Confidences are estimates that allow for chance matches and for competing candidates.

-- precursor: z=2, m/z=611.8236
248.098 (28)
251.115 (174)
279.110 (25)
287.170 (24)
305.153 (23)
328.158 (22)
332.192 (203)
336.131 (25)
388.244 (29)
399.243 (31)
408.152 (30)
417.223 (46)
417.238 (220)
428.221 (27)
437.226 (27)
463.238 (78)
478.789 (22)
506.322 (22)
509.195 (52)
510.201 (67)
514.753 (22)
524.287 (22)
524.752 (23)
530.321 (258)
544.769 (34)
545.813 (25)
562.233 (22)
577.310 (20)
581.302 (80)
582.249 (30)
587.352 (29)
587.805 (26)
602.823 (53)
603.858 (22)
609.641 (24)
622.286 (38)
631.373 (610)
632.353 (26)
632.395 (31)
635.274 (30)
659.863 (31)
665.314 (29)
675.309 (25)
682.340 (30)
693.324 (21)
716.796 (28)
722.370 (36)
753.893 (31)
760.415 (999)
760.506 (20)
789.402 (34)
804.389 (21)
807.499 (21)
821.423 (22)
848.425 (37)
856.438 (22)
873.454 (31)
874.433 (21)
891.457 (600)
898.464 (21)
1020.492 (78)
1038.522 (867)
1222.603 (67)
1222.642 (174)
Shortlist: {"ALFMETLIER": "99%"}
PTMs: none; Mass error: -8.3 ppm; Share of listed intensity explained: 71%; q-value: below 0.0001; Observed mass: 1221.633 Da; Residues whose order the peaks leave open: A1-L2, I8-R10
Fragment matches:
248.098 (28) (?)
251.115 (174) (?)
279.110 (25) (?)
287.170 (24) (?)
305.153 (23) (?)
328.158 (22) (?)
332.192 (203) (b3)
336.131 (25) (?)
388.244 (29) (?)
399.243 (31) (?)
408.152 (30) (?)
417.223 (46) (?)
417.238 (220) (y3)
428.221 (27) (?)
437.226 (27) (y7-H2O(2+))
463.238 (78) (b4)
478.789 (22) (?)
506.322 (22) (?)
509.195 (52) (?)
510.201 (67) (?)
514.753 (22) (?)
524.287 (22) (?)
524.752 (23) (?)
530.321 (258) (y4)
544.769 (34) (?)
545.813 (25) (?)
562.233 (22) (?)
577.310 (20) (?)
581.302 (80) (?)
582.249 (30) (?)
587.352 (29) (?)
587.805 (26) (?)
602.823 (53) (prec-H2O(2+))
603.858 (22) (?)
609.641 (24) (?)
622.286 (38) (?)
631.373 (610) (y5)
632.353 (26) (?)
632.395 (31) (?)
635.274 (30) (?)
659.863 (31) (?)
665.314 (29) (?)
675.309 (25) (b6-H2O)
682.340 (30) (?)
693.324 (21) (b6)
716.796 (28) (?)
722.370 (36) (?)
753.893 (31) (?)
760.415 (999) (y6)
760.506 (20) (?)
789.402 (34) (?)
804.389 (21) (?)
807.499 (21) (?)
821.423 (22) (?)
848.425 (37) (?)
856.438 (22) (?)
873.454 (31) (y7-H2O)
874.433 (21) (y7-NH3)
891.457 (600) (y7)
898.464 (21) (?)
1020.492 (78) (?)
1038.522 (867) (y8)
1222.603 (67) (?)
1222.642 (174) (prec)

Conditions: The peptides come from proteins digested with trypsin.